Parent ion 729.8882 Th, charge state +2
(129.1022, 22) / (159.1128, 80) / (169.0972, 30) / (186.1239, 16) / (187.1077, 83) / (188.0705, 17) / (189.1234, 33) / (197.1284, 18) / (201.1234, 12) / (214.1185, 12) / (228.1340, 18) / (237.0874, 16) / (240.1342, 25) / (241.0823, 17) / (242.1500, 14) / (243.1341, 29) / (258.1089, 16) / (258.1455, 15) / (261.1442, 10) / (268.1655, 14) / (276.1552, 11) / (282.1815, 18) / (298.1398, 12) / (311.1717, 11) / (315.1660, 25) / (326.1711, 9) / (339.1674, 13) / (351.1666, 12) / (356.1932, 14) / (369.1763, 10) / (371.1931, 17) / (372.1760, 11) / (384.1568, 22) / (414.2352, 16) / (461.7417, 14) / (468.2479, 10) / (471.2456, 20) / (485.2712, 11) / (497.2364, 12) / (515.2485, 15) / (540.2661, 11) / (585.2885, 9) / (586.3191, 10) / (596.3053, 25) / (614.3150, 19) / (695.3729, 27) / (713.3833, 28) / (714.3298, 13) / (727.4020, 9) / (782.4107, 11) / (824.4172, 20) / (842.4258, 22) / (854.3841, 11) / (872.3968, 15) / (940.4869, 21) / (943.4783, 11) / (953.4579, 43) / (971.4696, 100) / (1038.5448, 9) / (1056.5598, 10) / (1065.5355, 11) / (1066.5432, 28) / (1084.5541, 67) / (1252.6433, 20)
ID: EKEQVVEEIVSVA (prob. 99%)
Theoretical neutral mass: 1457.7613 Da; Precursor mass error: +0.3 ppm; Explained intensity: 44%; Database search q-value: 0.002; Observed mass: 1457.762 Da; Termini: one end was not made by the enzyme
Matched peaks:
ion	m/z
y2	189.1234
b2-H2O	240.1342
b2	258.1455
y3	276.1552
b3-H2O	369.1763
int(EEI)	372.1760
int(VEEI)	471.2456
int(KEQV)	485.2712
b4-H2O	497.2364
b4	515.2485
a5	586.3191
b5-H2O	596.3053
b5	614.3150
b6-H2O	695.3729
b6	713.3833
b7-H2O	824.4172
b7	842.4258
a8	943.4783
b8-H2O	953.4579
b8	971.4696
a9	1056.5598
b9-H2O	1066.5432
b9	1084.5541
b11-H2O	1252.6433

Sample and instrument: This sample is of Caenorhabditis elegans origin. The sample: strain: syp-4::ha(ie29); gfp::cosa-1(meIs8); genotype: HA-tagged SYP-4, GFP-tagged COSA-1; material: meiotic nuclei from germline; time: young adult (48 hours after L1); medium: peptone-enriched nematode growth medium with E. coli OP50; treatment: bait: anti-HA antibody (SYP-4::HA); extract: anti-HA immunoprecipitation, in-gel digestion. Proteins were proteolysed with chymotrypsin.